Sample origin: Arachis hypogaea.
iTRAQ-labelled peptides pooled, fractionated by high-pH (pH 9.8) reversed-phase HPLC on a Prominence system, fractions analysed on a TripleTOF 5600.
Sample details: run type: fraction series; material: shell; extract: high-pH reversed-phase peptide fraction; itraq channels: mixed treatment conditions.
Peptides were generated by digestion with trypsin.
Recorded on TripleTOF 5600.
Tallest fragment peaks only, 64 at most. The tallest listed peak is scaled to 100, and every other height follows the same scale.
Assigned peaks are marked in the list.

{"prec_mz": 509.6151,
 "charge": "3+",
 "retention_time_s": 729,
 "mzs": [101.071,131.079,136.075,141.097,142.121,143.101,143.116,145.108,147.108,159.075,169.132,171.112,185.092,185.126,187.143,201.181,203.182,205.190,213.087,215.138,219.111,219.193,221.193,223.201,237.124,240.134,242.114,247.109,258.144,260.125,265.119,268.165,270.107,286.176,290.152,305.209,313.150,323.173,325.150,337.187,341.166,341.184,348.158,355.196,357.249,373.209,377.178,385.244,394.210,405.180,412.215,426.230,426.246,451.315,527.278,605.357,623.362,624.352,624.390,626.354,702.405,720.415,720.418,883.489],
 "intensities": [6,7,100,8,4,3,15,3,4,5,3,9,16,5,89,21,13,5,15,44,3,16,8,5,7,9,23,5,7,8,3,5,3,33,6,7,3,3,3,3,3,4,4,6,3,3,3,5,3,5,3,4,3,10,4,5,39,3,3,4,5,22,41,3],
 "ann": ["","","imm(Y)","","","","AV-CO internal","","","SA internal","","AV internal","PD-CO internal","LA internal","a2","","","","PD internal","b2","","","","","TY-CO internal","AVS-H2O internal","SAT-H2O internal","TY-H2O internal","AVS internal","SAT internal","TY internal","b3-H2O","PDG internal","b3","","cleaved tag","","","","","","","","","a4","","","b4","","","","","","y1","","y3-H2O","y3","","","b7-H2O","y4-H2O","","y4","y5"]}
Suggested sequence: TLAVSATYPDGK[iTRAQ8plex] (prob. 0.99)
Formula: C61[13C]7H111N16[15N]O22
Calculated monoisotopic mass: 1525.8295 Da
Bond coverage: 7 of 11
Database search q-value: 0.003
Protein match: Lectin (Ahy_B09g098987, A0A444XSL0)
Location: 200-211
Measured neutral mass: 1525.823 Da
Stretches of unproven order: T1-L2, S5-T7, D10-G11